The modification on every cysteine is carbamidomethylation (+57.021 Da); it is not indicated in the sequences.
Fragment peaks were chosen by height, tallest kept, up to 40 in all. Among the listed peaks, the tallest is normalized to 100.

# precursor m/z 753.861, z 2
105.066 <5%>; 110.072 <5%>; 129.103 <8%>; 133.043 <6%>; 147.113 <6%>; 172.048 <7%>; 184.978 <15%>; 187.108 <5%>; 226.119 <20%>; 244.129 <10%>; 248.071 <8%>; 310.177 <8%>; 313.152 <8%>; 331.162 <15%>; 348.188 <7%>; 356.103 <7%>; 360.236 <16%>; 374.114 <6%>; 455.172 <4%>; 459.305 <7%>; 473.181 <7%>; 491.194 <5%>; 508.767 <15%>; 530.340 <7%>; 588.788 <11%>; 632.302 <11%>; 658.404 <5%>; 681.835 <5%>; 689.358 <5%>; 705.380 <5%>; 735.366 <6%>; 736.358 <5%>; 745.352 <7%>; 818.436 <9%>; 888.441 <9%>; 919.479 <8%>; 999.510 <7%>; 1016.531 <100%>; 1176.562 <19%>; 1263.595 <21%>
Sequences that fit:
1. GSVSCPTCQAVGRK [0.99]
Modified residues: only the fixed ones; Matched intensity: 79%; Bonds covered: 11 of 13; Protein: Zinc finger protein 512 (ZNF512, Q96ME7); Location: 167-180; Protein's organism: Homo sapiens; Observed mass: 1505.707 Da; Stretches of unproven order: G1-S2, G12-R13
Peak labels: 147.113: y1; 360.236: y3; 459.305: y4; 530.340: y5; 658.404: y6; 818.436: y7; 919.479: y8; 1016.531: y9; 508.767: y9^2+; 1176.562: y10; 588.788: y10^2+; 1263.595: y11; 632.302: y11^2+; 681.835: y12^2+; 244.129: b3; 331.162: b4; 491.194: b5; 129.103: y1-18; 999.510: y9-17; 226.119: b3-18; 313.152: b4-18; 473.181: b5-18; 745.352: parent-17^2+; 187.108: internal SV; 248.071: internal SC; 133.043: imm C(cam)

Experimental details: Organism: Homo sapiens. Experimental condition: material: high-grade serous ovarian tumour tissue; clinical group: high-grade serous ovarian cancer. Enzyme: trypsin. These are HCD spectra.